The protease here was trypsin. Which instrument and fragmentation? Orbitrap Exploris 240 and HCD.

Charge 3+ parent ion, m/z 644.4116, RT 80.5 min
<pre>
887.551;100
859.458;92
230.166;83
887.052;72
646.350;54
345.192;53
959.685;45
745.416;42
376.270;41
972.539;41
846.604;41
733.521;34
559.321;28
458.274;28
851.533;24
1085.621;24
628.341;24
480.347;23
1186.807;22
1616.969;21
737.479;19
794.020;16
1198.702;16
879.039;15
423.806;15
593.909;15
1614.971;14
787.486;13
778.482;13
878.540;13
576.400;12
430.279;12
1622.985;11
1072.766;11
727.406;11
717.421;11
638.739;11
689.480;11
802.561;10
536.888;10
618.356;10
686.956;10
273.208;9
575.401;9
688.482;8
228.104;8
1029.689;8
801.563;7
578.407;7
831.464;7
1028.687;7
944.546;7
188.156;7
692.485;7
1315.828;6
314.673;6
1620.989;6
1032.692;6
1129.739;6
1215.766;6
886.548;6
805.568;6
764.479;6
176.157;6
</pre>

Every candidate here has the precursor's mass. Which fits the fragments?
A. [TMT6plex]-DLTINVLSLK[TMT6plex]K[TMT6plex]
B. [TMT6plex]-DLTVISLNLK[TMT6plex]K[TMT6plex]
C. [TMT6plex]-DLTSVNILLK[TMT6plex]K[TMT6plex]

Candidate C. Matched fragment ions of the b and y series: 13 for A, 13 for B and 23 for C.

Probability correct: 0.99
Peak annotations: tag ion 230.166, b1 345.192, y1 376.270, y3++ 423.806, a2 430.279, b2 458.274, y4++ 480.347, y5++ 536.888, b3 559.321, y6++ 593.909, a4 618.356, b4-H2O 628.341, parent-NH3+++ 638.739, b4 646.350, y8++ 686.956, a5 717.421, b5-H2O 727.406, y2 733.521, y9++ 737.479, b5 745.416, b10++ 778.482, y10++ 794.020, a6 831.464, y3 846.604, b6 859.458, a7 944.546, y4 959.685, b7 972.539, y5 1072.766, b8 1085.621, y6 1186.807, b9 1198.702